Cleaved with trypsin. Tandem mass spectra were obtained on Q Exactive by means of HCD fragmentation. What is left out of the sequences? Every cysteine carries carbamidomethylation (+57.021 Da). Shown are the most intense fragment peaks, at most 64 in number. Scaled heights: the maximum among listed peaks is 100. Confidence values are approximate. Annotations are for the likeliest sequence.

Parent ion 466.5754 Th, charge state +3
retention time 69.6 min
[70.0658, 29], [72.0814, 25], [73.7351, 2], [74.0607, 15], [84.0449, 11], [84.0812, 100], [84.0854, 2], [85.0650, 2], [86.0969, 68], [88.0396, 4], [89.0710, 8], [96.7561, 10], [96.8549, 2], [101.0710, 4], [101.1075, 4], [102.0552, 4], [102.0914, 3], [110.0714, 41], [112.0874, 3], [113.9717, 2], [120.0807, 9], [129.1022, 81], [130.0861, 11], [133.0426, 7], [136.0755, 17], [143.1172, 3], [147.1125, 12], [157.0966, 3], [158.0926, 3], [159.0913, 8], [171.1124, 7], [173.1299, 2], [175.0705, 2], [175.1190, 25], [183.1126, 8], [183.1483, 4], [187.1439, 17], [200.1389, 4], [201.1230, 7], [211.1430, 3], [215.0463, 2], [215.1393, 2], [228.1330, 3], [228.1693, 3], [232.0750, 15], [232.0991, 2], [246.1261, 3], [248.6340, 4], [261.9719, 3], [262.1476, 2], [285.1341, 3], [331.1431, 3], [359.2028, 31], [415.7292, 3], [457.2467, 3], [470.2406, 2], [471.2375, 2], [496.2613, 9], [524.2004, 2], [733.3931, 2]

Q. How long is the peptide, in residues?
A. It has 12 residues.

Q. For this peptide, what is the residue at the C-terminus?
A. Arginine, symbol R.

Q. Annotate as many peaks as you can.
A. y1 at 175.1190; y2 at 262.1476; y3 at 359.2028; y4 at 496.2613; y4^2 at 248.6340; y8^2 at 470.2406; b2 at 228.1693; y1-17 at 158.0926; b2-17 at 211.1430; a1 at 101.1075; internal VAC at 331.1431; immonium P at 70.0658; immonium V at 72.0814; immonium K-17 at 84.0812; immonium L/I at 86.0969; immonium H at 110.0714; immonium R-17 at 112.0874; immonium C(cam) at 133.0426; immonium W at 159.0913

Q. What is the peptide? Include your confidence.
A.
1) KVACIGSWHPSR, probability 99%

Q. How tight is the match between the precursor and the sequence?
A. The calculated m/z equals 466.5751; accordingly, the error equals +0.7 ppm.

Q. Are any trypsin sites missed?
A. 1 (after K1).